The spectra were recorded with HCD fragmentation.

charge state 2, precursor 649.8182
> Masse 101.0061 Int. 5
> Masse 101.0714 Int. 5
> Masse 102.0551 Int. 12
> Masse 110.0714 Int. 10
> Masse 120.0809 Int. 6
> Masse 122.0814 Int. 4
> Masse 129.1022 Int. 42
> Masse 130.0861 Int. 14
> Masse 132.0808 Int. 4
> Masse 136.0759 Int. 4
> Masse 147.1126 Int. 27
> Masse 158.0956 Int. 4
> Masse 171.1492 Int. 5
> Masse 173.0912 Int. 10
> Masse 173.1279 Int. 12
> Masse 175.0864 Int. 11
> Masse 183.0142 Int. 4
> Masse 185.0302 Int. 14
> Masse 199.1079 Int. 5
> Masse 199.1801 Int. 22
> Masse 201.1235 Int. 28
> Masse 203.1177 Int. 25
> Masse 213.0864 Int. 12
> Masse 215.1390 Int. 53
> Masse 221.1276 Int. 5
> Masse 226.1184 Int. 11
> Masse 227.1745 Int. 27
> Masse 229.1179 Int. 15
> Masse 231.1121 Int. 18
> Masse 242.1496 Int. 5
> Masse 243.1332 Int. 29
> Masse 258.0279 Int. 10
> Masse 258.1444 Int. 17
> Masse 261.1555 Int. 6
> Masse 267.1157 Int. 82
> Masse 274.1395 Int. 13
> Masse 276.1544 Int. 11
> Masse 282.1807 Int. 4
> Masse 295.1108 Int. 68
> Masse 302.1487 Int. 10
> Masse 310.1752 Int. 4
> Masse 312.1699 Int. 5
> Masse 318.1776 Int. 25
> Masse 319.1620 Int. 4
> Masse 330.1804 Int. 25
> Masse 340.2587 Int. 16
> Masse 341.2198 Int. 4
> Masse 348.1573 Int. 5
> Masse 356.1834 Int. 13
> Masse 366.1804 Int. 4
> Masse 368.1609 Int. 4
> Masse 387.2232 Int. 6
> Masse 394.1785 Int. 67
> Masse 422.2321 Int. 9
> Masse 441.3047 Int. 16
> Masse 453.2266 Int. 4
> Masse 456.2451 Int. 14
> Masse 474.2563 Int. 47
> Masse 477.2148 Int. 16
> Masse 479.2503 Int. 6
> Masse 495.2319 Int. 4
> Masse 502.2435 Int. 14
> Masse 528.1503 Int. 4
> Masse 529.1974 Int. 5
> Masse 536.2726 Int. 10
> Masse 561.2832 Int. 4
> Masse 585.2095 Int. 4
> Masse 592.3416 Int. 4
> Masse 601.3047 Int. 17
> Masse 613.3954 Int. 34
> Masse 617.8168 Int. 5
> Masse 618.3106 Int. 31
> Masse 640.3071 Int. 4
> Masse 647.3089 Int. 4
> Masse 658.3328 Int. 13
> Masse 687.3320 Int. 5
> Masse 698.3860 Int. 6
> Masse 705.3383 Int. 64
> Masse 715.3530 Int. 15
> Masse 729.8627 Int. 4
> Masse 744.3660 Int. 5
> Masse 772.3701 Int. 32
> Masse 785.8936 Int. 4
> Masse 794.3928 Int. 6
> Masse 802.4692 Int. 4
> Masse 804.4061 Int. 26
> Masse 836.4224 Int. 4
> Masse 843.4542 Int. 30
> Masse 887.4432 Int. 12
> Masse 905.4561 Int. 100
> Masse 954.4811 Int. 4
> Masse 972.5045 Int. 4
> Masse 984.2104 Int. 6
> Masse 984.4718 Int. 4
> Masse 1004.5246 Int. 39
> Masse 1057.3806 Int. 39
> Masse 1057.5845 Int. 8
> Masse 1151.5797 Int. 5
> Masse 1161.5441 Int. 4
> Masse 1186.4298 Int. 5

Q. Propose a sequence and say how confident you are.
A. M(ox)FVTVSGSPTEK
Confidence: 99%

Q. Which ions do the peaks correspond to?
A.
147.11 → y1
276.15 → y2
474.26 → y4
561.28 → y5
618.31 → y6
705.34 → y7
804.41 → y8
905.46 → y9
453.23 → y9++
1004.52 → y10
1151.58 → y11
295.11 → b2
394.18 → b3
495.23 → b4
129.10 → y1-H2O
130.09 → y1-NH3
258.14 → y2-H2O
456.25 → y4-H2O
687.33 → y7-H2O
887.44 → y9-H2O
231.11 → b2-CH4SO
330.18 → b3-CH4SO
477.21 → b4-H2O
267.12 → a2
366.18 → a3
617.82 → p-CH4SO++
173.13 → VT-CO internal
199.11 → PT internal
201.12 → VT internal
387.22 → VTVS internal
102.06 → imm E
120.08 → imm F

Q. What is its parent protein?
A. LRP chaperone MESD (MESD, Q14696), residues 116 to 127.